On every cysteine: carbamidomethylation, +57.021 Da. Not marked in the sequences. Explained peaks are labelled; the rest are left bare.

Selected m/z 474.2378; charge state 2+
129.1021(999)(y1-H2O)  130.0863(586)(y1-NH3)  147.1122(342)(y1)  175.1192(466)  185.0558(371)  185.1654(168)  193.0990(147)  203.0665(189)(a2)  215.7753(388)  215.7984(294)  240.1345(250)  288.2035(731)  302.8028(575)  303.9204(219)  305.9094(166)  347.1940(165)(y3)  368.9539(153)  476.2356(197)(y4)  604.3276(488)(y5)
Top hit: DDIKEAEK
Posterior probability: 98%
Modified residues: none; Elemental formula: C39H66N10O17; Precursor mass error: +0.3 ppm; Share of listed intensity explained: 43%; Bond coverage: 4 of 7; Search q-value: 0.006; Species: Proteus mirabilis

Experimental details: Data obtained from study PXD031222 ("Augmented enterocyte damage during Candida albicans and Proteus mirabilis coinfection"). The study's record names Candida albicans and Proteus mirabilis HI4320. Digestion was done with trypsin. MS used: Q Exactive HF.